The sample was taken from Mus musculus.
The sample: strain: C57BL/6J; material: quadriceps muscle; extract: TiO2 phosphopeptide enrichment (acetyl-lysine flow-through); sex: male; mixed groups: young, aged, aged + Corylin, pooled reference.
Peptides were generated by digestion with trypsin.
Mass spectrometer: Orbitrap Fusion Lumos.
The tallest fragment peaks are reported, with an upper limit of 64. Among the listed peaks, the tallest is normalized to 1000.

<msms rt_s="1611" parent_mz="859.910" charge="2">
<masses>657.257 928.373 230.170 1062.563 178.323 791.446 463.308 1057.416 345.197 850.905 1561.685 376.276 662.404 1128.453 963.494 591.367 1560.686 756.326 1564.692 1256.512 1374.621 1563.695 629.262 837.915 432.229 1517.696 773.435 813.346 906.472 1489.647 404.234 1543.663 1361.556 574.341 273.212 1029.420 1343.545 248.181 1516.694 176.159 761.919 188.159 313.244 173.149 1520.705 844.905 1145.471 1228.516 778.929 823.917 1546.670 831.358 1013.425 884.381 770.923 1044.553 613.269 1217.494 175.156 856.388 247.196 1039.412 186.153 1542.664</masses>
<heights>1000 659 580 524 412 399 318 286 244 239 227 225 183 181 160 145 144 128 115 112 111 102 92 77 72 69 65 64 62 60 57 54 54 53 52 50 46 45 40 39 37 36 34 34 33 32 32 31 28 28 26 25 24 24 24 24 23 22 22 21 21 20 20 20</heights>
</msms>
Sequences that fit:
1. [TMT6plex]-DC[Methylthio]YVGDEAQSK[TMT6plex] | 99%
Chemical formula: C66[13C]8H117N15[15N]2O25S2
Calculated mass: 1717.8057 Da
Share of listed intensity explained: 73%
Organism: Mus musculus
Neutral mass: 1717.805 Da
Stretches of unproven order: C2-Y3
Peak annotations: 230.170 is tag ion, 345.197 is b1, 376.276 is y1, 463.308 is y2, 574.341 is y3-NH3, 591.367 is y3, 629.262 is a3, 657.257 is b3, 662.404 is y4, 756.326 is b4, 773.435 is y5-H2O, 791.446 is y5, 813.346 is b5, 850.905 is parent-H2O^2, 906.472 is y6, 928.373 is b6, 963.494 is y7, 1029.420 is a7, 1039.412 is b7-H2O, 1044.553 is y8-H2O, 1057.416 is b7, 1062.563 is y8, 1128.453 is b8, 1228.516 is a9, 1256.512 is b9, 1343.545 is b10, 1374.621 is y10